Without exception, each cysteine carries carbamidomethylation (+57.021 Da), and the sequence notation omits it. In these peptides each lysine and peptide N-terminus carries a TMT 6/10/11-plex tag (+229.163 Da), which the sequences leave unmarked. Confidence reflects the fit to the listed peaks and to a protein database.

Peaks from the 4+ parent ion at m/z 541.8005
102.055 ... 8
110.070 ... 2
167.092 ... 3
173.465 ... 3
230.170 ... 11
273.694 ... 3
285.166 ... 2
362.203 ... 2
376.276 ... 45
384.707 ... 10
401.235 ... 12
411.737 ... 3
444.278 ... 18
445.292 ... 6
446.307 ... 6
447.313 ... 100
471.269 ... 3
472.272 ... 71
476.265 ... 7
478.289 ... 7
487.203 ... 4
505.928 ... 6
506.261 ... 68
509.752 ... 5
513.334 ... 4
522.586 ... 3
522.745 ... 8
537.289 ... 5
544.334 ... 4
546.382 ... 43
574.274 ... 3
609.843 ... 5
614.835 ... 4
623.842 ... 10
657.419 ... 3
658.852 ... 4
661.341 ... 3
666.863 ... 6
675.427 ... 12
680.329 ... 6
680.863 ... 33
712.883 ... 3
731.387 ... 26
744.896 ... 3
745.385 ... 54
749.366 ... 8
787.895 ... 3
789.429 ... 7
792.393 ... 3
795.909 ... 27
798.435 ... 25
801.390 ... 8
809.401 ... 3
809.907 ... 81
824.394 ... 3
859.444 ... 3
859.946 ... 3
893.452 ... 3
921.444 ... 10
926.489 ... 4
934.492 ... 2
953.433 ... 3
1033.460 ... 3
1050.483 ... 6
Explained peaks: y1+ = 376.276, y2+ = 447.313, y3+ = 546.382, y3++ = 273.694, y4+ = 675.427, y12++ = 798.435, b3+ = 401.235, b4+ = 472.272, b8++ = 476.265, b11++ = 623.842, b12++ = 680.863, b13++ = 745.385, b14++ = 809.907, b15++ = 859.444, y4-H2O+ = 657.419, y12-H2O++ = 789.429, b8-NH3+ = 934.492, b11-H2O++ = 614.835, b14-NH3++ = 801.390, a4+ = 444.278, E immonium = 102.055, whole tag = 230.170, b15++ 13C = 859.946
Suggested sequence: GGGAPPERPPTNEEVAK
Certainty: 99%
Alternative assignments: none
PTMs: only the fixed ones | Formula: C88[13C]8H156N24[15N]2O30 | Theoretical neutral mass: 2163.1690 Da | Error: +1.8 ppm | Share of listed intensity explained: 66% | Backbone bonds with an ion: 10 of 16 | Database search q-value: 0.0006 | From protein: Uncharacterized protein (CHLRE_11g475150v5, A8JFQ9) | Location: 34-50 | Taxon: Chlamydomonas reinhardtii | Residues the ladder does not order: G1-G3, P6-R8, P9-T11

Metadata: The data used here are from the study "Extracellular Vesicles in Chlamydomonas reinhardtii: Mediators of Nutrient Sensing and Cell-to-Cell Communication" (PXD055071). Biological source: Chlamydomonas reinhardtii. Sample details: material: extracellular vesicles from culture medium. Digest: trypsin. Fragmentation: HCD; instrument: Orbitrap Fusion.